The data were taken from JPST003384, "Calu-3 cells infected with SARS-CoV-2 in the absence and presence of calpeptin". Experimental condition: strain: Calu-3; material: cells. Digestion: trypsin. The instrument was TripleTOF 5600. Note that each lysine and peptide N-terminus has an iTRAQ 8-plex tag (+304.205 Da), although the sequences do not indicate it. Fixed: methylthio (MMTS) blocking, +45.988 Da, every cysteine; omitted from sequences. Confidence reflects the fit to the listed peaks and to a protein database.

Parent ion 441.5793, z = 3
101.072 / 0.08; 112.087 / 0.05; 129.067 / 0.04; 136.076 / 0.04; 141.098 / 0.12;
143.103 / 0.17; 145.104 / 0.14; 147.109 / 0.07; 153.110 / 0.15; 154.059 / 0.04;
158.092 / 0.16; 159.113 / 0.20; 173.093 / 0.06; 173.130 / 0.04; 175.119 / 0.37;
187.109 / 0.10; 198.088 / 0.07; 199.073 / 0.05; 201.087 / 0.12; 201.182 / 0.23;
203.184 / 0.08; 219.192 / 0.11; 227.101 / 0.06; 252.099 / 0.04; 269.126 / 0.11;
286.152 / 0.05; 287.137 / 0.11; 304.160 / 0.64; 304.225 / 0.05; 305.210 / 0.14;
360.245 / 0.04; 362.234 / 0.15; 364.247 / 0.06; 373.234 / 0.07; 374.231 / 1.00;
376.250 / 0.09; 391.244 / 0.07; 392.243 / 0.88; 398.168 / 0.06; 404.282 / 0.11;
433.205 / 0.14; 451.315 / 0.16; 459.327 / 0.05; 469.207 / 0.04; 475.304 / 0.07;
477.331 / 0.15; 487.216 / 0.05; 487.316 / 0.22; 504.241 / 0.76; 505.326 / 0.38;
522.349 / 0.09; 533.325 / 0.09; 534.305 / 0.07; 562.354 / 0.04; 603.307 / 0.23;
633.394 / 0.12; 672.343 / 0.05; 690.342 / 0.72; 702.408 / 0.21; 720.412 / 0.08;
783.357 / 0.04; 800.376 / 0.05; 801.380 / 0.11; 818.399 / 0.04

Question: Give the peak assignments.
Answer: 175.119 y1 +R | 304.160 y2 +E | 433.205 y3 +E | 504.241 y4 +A | 603.307 y5 +V | 690.342 y6 +S | 818.399 y7 +Q | 392.243 b1 +S | 505.326 b2 +L | 633.394 b3 +Q | 720.412 b4 +S | 158.092 y1-NH3 | 286.152 y2-H2O | 287.137 y2-NH3 | 487.216 y4-NH3 | 800.376 y7-H2O | 801.380 y7-NH3 | 487.316 b2-H2O | 702.408 b4-H2O | 364.247 a1 | 477.331 a2 | 159.113 int. SV-CO | 173.093 int. AE-CO | 187.109 int. SV | 201.087 int. AE | 101.072 imm(Q) | 112.087 imm(R-NH3) | 305.210 whole tag

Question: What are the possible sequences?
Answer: SLQSVAEER (almost certain, 99%)

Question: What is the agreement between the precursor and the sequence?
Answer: The expected m/z is 441.5788, making the error +1.2 ppm.

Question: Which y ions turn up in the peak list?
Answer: y1, y2, y3, y4, y5, y6 and y7.

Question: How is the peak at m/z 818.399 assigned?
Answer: The signal at m/z 818.399 is annotated y7: the last 7 residues (QSVAEER), charge 1+.

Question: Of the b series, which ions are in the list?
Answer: b1, b2, b3 and b4.